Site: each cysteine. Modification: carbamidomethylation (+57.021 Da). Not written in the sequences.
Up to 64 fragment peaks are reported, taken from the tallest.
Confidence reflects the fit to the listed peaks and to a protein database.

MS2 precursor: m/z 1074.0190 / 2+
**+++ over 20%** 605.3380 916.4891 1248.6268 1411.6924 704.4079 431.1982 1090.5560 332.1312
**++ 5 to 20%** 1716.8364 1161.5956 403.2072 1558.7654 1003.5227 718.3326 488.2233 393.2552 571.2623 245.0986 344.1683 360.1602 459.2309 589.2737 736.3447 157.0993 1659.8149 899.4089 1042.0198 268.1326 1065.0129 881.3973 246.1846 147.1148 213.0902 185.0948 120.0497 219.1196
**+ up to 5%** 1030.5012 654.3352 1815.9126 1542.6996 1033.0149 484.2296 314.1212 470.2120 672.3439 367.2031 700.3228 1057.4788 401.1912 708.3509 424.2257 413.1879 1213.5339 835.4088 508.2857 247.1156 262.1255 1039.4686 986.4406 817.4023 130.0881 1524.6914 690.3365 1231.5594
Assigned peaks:
m/z 605.34: y5
m/z 916.49: y8
m/z 1248.63: y12
m/z 1411.69: y13
m/z 704.41: y6
m/z 431.20: b4
m/z 1090.56: y10
m/z 332.13: b3
m/z 1716.84: y16
m/z 1161.60: y11
m/z 403.21: a4
m/z 1558.77: y14
m/z 1003.52: y9
m/z 718.33: b7-H2O
m/z 488.22: b5
m/z 393.26: y3
m/z 571.26: b6-H2O
m/z 245.10: int. PM(ox)
m/z 344.17: int. PM(ox)V
m/z 360.16: int. PDF
m/z 459.23: int. VPDF
m/z 589.27: b6
m/z 736.34: b7
m/z 157.10: a2
m/z 1659.81: y15
m/z 899.41: b8
m/z 1042.02: prec-CH4SO++
m/z 268.13: b3-CH4SO
m/z 1065.01: prec-H2O++
m/z 881.40: b8-H2O
m/z 246.18: y2
m/z 147.11: y1
m/z 213.09: int. PD
m/z 185.09: b2
m/z 219.12: int. M(ox)V-CO
m/z 1030.50: y19++
m/z 1815.91: y17
m/z 1542.70: b15
m/z 314.12: b3-H2O
m/z 470.21: b5-H2O
m/z 672.34: b7-CH4SO
m/z 367.20: b4-CH4SO
m/z 1057.48: b10
m/z 401.19: int. PM(ox)VG
m/z 708.35: a7
m/z 424.23: b5-CH4SO
m/z 413.19: b4-H2O
m/z 1213.53: b12-H2O
m/z 835.41: b8-CH4SO
m/z 508.29: y4
m/z 247.12: int. M(ox)V
m/z 1039.47: b10-H2O
m/z 986.44: b9
m/z 130.09: y1-NH3
m/z 1524.69: b15-H2O
Peptide: SPM(ox)VGTFYSASSPDVPDFVK - 99%
Precursor mass error: +14.2 ppm; Matched intensity: 95%; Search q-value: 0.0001; Source protein: Biotin carboxyl carrier protein of acetyl-CoA carboxylase (accB, A0A1D2L755); Taxon: Brochothrix thermosphacta; Measured neutral mass: 2146.023 Da

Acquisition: Digestion protease: trypsin. Mass spectrometer: Q Exactive HF-X. Fragmentation method: HCD.